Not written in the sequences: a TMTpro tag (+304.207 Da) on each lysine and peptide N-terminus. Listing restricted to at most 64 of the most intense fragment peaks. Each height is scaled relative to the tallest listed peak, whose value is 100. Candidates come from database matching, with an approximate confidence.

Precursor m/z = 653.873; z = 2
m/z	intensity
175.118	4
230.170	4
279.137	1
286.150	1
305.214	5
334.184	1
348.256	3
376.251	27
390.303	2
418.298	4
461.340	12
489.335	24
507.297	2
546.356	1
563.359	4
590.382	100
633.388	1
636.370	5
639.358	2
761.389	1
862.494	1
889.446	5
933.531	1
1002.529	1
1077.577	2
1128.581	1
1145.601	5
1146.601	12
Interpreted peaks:
ion	m/z
y9	889.446
cleaved tag	305.214
b1	418.298
y1	175.118
a1	390.303
b6	862.494
b4	633.388
b7	933.531
y2-NH3	286.150
b3	546.356
y7	761.389
Sequences that fit:
* IGASTQAAQR, 90%
Elemental formula: C48[13C]7H96N16[15N]2O18
Calculated mass: 1305.7326 Da
Matched intensity: 12%
Bonds covered: 6 of 9
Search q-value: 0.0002
Source protein: Carboxylesterase 1D (Ces1d, Q8VCT4)
Location: 527-536
Protein's organism: Mus musculus
Measured neutral mass: 1305.731 Da

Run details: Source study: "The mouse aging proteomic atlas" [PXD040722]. The sample was taken from Mus musculus. Conditions of this sample: strain: C57BL/6J; genotype: wild type; mixed in run: ages 6, 15, 24 and 30 months. For digestion, trypsin was used. The instrument in this experiment was Orbitrap Fusion Lumos.